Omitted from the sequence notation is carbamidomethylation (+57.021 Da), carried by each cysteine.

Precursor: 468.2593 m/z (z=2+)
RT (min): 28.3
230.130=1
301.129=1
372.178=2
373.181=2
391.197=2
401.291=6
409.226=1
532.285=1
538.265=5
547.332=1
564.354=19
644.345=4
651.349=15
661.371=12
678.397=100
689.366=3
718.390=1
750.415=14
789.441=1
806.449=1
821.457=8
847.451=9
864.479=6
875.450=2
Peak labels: 401.291 y3 +LLR | 564.354 y4 +Y | 678.397 y5 +N | 864.479 y6 +W | 547.332 y4-NH3 | 661.371 y5-NH3 | 847.451 y6-NH3 | 230.130 a2 | 301.129 internal-WN | 391.197 internal-NYL
Best match: AWNYLLR
Certainty: 0.99
Could also be: none close
Mass error: +1.7 ppm; Share of listed intensity explained: 72%; Measured neutral mass: 934.504 Da; Residues whose order the peaks leave open: L5-R7
Likely interfering peptide: LAVLEFSR/2 at m/z 467.77, with 538.265 y4 | 651.349 y5 | 750.415 y6 | 821.457 y7

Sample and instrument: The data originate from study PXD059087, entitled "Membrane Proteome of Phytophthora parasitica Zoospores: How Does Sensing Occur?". The sample originates from Phytophthora nicotianae. Conditions of this sample: material: zoospore flagella membrane fraction; time: zoospore stage; medium: V8 liquid medium, then 2% water agar for 7 days, zoospores released in water; extract: membrane-enriched (Mem-PER), SDS-PAGE gel band in-gel tryptic digest. Enzyme: trypsin. Mass spectrometer: timsTOF Pro.